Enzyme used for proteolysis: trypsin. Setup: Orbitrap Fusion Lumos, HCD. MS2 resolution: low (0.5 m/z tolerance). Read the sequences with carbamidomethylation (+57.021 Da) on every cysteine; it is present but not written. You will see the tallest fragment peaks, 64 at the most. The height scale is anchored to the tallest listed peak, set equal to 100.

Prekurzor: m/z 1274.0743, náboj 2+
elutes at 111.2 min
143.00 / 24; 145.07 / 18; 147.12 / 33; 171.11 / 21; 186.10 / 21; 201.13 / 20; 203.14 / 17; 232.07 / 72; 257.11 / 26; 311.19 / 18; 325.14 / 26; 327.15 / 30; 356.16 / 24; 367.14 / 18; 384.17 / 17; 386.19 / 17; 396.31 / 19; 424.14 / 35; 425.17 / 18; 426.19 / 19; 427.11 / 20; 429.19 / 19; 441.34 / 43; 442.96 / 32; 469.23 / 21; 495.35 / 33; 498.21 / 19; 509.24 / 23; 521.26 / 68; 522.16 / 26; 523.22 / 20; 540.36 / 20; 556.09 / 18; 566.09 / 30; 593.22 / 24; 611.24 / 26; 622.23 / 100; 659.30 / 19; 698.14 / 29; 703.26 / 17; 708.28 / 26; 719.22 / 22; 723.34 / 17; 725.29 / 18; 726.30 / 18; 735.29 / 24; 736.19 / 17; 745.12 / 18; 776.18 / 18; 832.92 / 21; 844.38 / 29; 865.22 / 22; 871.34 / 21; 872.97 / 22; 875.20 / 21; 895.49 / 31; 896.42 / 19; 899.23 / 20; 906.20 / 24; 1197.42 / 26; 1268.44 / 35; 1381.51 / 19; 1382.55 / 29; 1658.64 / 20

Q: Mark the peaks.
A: 232.07 = y2 +GR, 521.26 = y4 +CE, 622.23 = y5 +T, 735.29 = y6 +I, 895.49 = y7 +C, 1197.42 = y10 +MGN, 1268.44 = y11 +A, 1381.51 = y12 +L, 1658.64 = y14 +NY, 171.11 = b2 +LG, 469.23 = b5 +LGQ, 540.36 = b6 +A, 611.24 = b7 +A, 726.30 = b8 +D, 593.22 = b7-H2O, 708.28 = b8-H2O, 871.34 = b9-H2O, 143.00 = a2, 896.42 = y7 M+1

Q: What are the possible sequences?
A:
  LGLGQAADYNYLAMGNCITCEGR 0.99

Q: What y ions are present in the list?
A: y2, y4, y5, y6, y7, y10, y11, y12 and y14.

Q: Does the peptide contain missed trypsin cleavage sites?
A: No, none.